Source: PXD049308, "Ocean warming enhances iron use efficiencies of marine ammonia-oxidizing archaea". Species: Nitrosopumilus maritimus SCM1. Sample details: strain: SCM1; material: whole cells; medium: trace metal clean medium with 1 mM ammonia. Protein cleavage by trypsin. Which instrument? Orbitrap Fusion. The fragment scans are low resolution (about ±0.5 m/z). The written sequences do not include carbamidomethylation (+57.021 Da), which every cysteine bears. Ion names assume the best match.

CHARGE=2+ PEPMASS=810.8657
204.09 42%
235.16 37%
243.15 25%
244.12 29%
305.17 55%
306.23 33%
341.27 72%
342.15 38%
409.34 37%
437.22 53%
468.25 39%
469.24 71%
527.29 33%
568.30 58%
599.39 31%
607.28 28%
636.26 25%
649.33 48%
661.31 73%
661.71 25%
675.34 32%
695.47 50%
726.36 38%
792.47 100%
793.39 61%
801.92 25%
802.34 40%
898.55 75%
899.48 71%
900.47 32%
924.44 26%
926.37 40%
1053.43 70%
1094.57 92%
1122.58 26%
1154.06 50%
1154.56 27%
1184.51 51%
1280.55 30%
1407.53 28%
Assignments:
204.09: y2
341.27: y3
437.22: b4
527.29: y4
568.30: b5
661.31: y11^2
695.47: y6
801.92: p-H2O^2
924.44: y8
926.37: b8
1053.43: y9
1094.57: b10
1184.51: y10
1280.55: b11
Proposed sequence: AVEHMEDNPAWHGK - high, 99%
Monoisotopic mass: 1619.7151 Da; Mass error: +1.1 ppm; Backbone bonds with an ion: 8 of 13; From protein: Ribulose-phosphate 3-epimerase (Nmar_0299, A9A411); Organism: Nitrosopumilus maritimus; Precursor neutral mass: 1619.717 Da; Order taken from the database: A1-E3, D7-N8, P9-A10, G13-K14